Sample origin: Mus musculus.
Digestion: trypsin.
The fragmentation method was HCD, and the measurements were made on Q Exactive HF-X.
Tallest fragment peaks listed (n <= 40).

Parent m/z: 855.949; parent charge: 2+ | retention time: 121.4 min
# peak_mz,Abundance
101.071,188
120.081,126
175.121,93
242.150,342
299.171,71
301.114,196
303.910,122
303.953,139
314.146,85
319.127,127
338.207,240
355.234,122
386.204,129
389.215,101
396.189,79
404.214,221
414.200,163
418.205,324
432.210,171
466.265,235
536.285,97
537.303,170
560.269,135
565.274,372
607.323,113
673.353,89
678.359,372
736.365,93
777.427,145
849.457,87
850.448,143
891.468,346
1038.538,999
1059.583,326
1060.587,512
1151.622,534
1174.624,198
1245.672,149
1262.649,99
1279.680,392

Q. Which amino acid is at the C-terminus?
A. That is arginine (R).

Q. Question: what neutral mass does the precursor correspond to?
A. It is 1709.883 Da, since (m/z − 1.00728) × 2 gives that value.

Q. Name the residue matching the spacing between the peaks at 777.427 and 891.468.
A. The step is 114.041; asparagine (N) has residue mass 114.043 and matches it.

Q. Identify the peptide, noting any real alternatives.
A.
- SSSGLQIFNVLFGGER (prob. 99%)

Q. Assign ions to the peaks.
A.
101.071	imm(Q)
120.081	imm(F)
175.121	y1+
242.150	int(LQ)
299.171	int(GLQ)
301.114	b4-H2O+
319.127	b4+
355.234	int(LQI)
386.204	int(SGLQ)
404.214	a5+
414.200	b5-H2O+
418.205	y4+
432.210	b5+
560.269	b6+
565.274	y5+
673.353	b7+
678.359	y6+
777.427	y7+
891.468	y8+
1038.538	y9+
1151.622	y10+
1262.649	y11-NH3+
1279.680	y11+

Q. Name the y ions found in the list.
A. y1, y4, y5, y6, y7, y8, y9, y10 and y11.

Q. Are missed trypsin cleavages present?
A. Missed sites: 0.

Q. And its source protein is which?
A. Diamine oxidase [copper-containing] (Aoc1, Q8JZQ5), residues 330 to 345.